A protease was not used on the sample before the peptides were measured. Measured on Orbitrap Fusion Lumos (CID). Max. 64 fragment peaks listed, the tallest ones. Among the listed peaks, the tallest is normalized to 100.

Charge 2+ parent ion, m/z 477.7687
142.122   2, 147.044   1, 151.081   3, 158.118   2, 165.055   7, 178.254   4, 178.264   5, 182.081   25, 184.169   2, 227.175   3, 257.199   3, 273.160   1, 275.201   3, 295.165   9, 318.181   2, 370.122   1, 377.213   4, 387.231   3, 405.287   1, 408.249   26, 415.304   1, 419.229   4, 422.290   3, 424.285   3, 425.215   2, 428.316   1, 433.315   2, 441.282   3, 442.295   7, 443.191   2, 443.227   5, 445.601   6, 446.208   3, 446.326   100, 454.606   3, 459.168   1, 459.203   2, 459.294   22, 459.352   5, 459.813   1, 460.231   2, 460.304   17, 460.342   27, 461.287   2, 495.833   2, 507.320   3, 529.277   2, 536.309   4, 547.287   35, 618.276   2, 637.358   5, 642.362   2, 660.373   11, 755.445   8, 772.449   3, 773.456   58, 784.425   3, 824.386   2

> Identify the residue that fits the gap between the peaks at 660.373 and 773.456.
Measured gap 113.083 versus residue mass 113.084: a match to leucine or isoleucine (L/I).

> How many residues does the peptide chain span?
Residue count: 9.

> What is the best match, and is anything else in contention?
AVFTGALIY (0.99)

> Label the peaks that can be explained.
773.456 b8 | 547.287 b6 | 408.249 y3 | 182.081 y1 | 660.373 b7 | 295.165 y2 | 755.445 b8-H2O | 637.358 y6 | 536.309 y5 | 419.229 b4 | 784.425 y7 | 227.175 int(LI) | 529.277 b6-H2O | 642.362 b7-H2O | 318.181 b3